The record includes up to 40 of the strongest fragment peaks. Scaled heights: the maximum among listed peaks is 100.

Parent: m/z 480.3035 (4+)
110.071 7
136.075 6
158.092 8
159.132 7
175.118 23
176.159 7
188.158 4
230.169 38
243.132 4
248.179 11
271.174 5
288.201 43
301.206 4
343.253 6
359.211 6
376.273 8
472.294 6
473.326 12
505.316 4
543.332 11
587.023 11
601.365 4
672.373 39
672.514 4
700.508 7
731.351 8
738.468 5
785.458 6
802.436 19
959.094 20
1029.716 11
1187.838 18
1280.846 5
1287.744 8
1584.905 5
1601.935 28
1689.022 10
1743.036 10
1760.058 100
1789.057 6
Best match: [TMT6plex]-AWEDK[TMT6plex]K[TMT6plex]PK[TMT6plex]
Probability: 0.90
Also possible: nothing close
Formula: C78[13C]16H152N16[15N]4O21; Theoretical neutral mass: 1917.1859 Da; Precursor error: -0.5 ppm; Intensity explained: 16%; Cleavages seen: 4 of 7; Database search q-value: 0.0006; From protein: Uncharacterized protein (NEMVEDRAFT_v1g240988, A7RVK1); Residues: 379-386; Taxon: Nematostella vectensis; Measured neutral mass: 1917.185 Da; Residues the ladder does not order: W2-D4
Ion assignments:
110.071 7 unassigned
136.075 6 unassigned
158.092 8 unassigned
159.132 7 unassigned
175.118 23 unassigned
176.159 7 unassigned
188.158 4 unassigned
230.169 38 cleaved tag
243.132 4 unassigned
248.179 11 unassigned
271.174 5 unassigned
288.201 43 unassigned
301.206 4 b1+
343.253 6 unassigned
359.211 6 unassigned
376.273 8 y1+
472.294 6 unassigned
473.326 12 y2+
505.316 4 unassigned
543.332 11 unassigned
587.023 11 unassigned
601.365 4 unassigned
672.373 39 unassigned
672.514 4 unassigned
700.508 7 unassigned
731.351 8 b4+
738.468 5 unassigned
785.458 6 unassigned
802.436 19 unassigned
959.094 20 unassigned
1029.716 11 unassigned
1187.838 18 y4+
1280.846 5 unassigned
1287.744 8 unassigned
1584.905 5 unassigned
1601.935 28 unassigned
1689.022 10 unassigned
1743.036 10 unassigned
1760.058 100 unassigned
1789.057 6 unassigned

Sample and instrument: The biological source of the sample is Nematostella vectensis. Recorded for this sample: material: decellularized mesoglea (extracellular matrix). Cleavage enzyme: trypsin. Data were collected on Q Exactive.